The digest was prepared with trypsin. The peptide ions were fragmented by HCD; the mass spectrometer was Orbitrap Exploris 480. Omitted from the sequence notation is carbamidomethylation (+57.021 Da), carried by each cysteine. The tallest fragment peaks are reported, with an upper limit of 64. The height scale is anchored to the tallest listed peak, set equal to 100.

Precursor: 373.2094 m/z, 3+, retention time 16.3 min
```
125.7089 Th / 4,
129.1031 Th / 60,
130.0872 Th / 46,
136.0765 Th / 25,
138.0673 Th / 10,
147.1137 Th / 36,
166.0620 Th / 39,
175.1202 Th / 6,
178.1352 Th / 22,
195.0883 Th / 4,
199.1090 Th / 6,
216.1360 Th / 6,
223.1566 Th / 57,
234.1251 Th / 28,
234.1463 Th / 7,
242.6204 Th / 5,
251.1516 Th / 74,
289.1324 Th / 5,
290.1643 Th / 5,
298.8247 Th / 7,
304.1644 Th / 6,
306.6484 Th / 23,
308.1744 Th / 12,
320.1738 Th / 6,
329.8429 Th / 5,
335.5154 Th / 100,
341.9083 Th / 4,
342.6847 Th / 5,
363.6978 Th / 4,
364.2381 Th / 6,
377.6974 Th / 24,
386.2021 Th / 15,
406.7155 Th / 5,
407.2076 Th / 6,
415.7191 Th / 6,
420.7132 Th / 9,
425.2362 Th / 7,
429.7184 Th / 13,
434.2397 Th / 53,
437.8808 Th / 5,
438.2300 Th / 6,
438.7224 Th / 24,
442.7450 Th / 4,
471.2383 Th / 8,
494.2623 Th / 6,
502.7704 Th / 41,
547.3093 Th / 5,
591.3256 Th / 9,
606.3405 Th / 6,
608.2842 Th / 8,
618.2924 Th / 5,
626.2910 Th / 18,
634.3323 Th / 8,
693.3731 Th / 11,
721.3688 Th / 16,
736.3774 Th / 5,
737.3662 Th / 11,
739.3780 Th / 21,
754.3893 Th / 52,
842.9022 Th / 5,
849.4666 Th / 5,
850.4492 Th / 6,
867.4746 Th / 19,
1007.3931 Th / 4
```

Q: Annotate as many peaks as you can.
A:
y1 +K: 147.1137
y2 +S: 234.1463
y5 +RNS: 591.3256
y6 +Y: 754.3893
y6^2: 377.6974
y7 +I: 867.4746
y7^2: 434.2397
y8^2 +H: 502.7704
y8^3: 335.5154
b2 +LH: 251.1516
b3 +I: 364.2381
b7^2: 442.7450
y1-18: 129.1031
y1-17: 130.0872
y2-18: 216.1360
y6-18: 736.3774
y6-17: 737.3662
y7-18: 849.4666
y7-17: 850.4492
y7-18^2: 425.2362
y8-17^2: 494.2623
a2: 223.1566
int. YR: 320.1738
imm Y: 136.0765

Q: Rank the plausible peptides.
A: LHIYRNSSK (confident)